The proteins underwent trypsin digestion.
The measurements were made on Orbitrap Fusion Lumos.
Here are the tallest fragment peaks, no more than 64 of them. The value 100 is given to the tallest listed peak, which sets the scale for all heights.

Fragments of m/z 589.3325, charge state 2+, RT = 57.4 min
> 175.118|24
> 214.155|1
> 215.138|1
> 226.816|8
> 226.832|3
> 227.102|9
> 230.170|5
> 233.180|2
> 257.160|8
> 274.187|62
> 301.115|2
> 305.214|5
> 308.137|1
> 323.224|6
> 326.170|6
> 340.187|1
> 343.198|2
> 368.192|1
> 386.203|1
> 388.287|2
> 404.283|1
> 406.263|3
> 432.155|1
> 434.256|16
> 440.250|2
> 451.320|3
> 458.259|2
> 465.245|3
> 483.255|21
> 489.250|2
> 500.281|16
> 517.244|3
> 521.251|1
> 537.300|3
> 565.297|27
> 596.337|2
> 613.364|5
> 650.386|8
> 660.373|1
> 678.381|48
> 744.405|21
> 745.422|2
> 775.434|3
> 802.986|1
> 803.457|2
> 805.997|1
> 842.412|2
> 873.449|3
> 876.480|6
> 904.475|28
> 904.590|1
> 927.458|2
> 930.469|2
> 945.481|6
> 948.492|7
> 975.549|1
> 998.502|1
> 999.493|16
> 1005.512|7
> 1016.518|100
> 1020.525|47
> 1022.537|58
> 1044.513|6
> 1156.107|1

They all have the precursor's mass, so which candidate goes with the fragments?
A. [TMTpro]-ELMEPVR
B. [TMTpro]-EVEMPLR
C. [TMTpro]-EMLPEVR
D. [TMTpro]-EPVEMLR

Candidate C. The number of matched b and y ions is 7 for A, 3 for B, 10 for C and 3 for D.

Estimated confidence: very strong
Peaks accounted for: 274.187 y_2, 678.381 b_3, 904.475 b_5, 565.297 b_2, 175.118 y_1, 744.405 y_6, 483.255 y_4-17, 500.281 y_4, 434.256 b_1, 227.102 internal PE, 257.160 y_2-17, 650.386 a_3, 326.170 internal PEV, 876.480 a_5, 613.364 y_5, 305.214 intact tag, 406.263 a_1, 775.434 b_4, 537.300 a_2, 596.337 y_5-17, 340.187 internal LPE, 386.203 y_3-17, 660.373 b_3-18